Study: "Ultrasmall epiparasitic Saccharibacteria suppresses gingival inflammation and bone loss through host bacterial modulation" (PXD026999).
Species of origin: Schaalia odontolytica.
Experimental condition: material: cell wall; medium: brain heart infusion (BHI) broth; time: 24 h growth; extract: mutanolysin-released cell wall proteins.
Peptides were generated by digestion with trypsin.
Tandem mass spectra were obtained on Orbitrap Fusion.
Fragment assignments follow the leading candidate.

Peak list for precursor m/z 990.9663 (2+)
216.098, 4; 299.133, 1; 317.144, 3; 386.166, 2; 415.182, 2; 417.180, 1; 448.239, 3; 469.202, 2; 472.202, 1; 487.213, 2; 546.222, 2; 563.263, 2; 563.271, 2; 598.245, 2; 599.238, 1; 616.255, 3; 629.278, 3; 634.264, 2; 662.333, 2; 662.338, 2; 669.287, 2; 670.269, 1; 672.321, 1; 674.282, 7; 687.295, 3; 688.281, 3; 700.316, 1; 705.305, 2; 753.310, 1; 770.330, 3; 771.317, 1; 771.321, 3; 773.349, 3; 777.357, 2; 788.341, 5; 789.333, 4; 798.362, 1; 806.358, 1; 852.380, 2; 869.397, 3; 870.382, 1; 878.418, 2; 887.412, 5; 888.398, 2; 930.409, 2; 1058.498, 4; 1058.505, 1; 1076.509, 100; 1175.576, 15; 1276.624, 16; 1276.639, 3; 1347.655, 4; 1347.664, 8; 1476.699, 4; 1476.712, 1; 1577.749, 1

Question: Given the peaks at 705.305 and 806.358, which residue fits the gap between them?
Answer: The difference is 101.053, which corresponds to threonine (T), residue mass 101.048.

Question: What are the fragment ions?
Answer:
b2: 216.098
b3-H2O: 299.133
b3: 317.144
b4-H2O: 386.166
PTTD internal: 415.182
y4: 448.239
b5-H2O: 487.213
y5: 563.263
b6-H2O: 616.255
PTTDVD internal: 629.278
b6: 634.264
y6: 662.333
b7-H2O: 687.295
b7-NH3: 688.281
b7: 705.305
y7: 777.357
b8-H2O: 788.341
b8: 806.358
y8: 878.418
b9-H2O: 887.412
b9-NH3: 888.398
y10-H2O: 1058.498
y10: 1076.509
y11: 1175.576
y12: 1276.624
y13: 1347.664
y14: 1476.712
y15: 1577.749

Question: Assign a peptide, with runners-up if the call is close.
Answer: {"TNTSTEATVPTTDVDATEK": 0.99}